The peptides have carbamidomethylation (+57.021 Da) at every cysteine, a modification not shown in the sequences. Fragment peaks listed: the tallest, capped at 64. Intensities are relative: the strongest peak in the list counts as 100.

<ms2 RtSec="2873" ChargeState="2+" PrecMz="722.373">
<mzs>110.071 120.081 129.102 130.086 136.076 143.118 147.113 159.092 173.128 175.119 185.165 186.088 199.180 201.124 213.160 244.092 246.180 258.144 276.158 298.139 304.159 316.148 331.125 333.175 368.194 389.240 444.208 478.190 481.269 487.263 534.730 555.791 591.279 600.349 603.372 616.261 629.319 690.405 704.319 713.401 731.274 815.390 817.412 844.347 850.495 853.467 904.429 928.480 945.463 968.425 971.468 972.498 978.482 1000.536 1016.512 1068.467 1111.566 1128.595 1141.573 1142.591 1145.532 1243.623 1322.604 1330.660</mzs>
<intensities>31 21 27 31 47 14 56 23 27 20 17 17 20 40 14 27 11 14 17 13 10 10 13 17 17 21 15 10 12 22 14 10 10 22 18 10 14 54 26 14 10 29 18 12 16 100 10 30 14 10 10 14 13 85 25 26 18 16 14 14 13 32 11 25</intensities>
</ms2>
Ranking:
  LSDQFYSTLIEK (0.99)
Modifications: none | Elemental formula: C66H102N14O22 | Bonds covered: 10 of 11 | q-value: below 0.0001 | Observed mass: 1442.731 Da | Order not fixed by the main ion series: T8-L9
Fragment ions: 147.113 -> y1, 276.158 -> y2, 389.240 -> y3, 603.372 -> y5, 690.405 -> y6, 853.467 -> y7, 1000.536 -> y8, 1128.595 -> y9, 1243.623 -> y10, 1330.660 -> y11, 201.124 -> b2, 316.148 -> b3, 444.208 -> b4, 591.279 -> b5, 129.102 -> y1-H2O, 130.086 -> y1-NH3, 258.144 -> y2-H2O, 1111.566 -> y9-NH3, 555.791 -> y9-H2O^2, 298.139 -> b3-H2O, 173.128 -> a2, 244.092 -> int(DQ), 331.125 -> int(SDQ), 478.190 -> int(SDQF), 120.081 -> imm(F), 136.076 -> imm(Y)

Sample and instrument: The sample originates from Scophthalmus maximus. Experimental condition: material: liver lipid droplets; time: 48 hours post-injection; treatment: PBS injection (control). Peptides were produced with trypsin as the protease. Fragmentation by HCD; spectra measured on Q Exactive HF.